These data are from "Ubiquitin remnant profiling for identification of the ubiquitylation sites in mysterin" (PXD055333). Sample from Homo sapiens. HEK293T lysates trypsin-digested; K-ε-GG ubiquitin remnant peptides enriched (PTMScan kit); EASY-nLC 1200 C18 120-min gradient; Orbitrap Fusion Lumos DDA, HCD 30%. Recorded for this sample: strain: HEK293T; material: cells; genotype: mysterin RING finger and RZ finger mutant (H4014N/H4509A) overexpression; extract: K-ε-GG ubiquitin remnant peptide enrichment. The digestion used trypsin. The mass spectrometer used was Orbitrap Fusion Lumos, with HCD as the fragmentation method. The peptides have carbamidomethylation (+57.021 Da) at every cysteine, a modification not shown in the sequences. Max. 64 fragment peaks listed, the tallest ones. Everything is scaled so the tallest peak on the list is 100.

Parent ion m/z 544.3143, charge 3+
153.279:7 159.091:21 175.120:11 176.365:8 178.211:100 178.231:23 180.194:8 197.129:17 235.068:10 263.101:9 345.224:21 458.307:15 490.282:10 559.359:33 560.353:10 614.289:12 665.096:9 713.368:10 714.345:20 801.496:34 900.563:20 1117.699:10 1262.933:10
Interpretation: QLFDQVVK[GG]TIGLR, very strong
Mass error: +0.5 ppm; Share of listed intensity explained: 43%; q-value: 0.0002; Neutral mass: 1629.921 Da; Stretches of unproven order: Q1-V6, G11-L12
Fragment matches: y1 (175.120); int. FD (263.101); y3 (345.224); y4 (458.307); y5 (559.359); b5-H2O (614.289); b6-H2O (713.368); b6-NH3 (714.345); y6 (801.496); y7 (900.563)